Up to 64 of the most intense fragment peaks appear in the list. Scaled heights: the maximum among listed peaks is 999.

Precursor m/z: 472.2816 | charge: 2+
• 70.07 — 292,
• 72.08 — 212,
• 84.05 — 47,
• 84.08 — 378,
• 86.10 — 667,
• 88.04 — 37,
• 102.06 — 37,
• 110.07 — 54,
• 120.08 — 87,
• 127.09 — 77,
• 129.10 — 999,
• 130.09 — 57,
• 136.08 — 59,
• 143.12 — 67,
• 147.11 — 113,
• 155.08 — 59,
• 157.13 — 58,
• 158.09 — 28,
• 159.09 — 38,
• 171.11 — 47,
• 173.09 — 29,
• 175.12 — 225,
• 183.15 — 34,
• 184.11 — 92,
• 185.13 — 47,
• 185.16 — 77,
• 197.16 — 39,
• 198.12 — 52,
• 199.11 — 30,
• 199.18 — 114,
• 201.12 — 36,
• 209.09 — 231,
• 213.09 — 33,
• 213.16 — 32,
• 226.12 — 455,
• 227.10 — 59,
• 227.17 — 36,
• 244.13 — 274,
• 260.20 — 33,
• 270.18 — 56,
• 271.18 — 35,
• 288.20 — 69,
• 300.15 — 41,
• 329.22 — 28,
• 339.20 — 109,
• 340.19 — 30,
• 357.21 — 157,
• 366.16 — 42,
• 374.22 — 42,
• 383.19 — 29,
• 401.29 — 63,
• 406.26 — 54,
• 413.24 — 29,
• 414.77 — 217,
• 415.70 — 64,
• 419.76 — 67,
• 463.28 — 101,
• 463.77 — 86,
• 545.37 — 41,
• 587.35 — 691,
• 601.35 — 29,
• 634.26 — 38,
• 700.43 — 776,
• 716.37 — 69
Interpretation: DKLDALIR
Match probability: 85%
Other contenders: none in contention
Modified residues: none | Molecular formula: C41H74N12O13 | Calculated monoisotopic mass: 942.5498 Da | Bonds covered: 6 of 7
Identified fragments:
imm. K-NH3: 84.08
imm. L/I: 86.10
a1: 88.04
int AL-CO: 157.13
y1-NH3: 158.09
y1: 175.12
int AL: 185.13
int LI-CO: 199.18
b2-H2O: 226.12
b2-NH3: 227.10
int LI: 227.17
b2: 244.13
y2-NH3: 271.18
y2: 288.20
int LDA: 300.15
a3: 329.22
b3-H2O: 339.20
b3-NH3: 340.19
b3: 357.21
y3: 401.29
y7-NH3++: 406.26
int LDAL: 413.24
y7++: 414.77
p-H2O++: 463.28
p-NH3++: 463.77
y5: 587.35
y6: 700.43

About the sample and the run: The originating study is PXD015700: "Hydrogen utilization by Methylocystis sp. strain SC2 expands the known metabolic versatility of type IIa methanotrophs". Source organism: Methylocystis hydrogenophila. The sample: strain: SC2; material: cells. Protease for the digest: trypsin. The instrument was Q Exactive.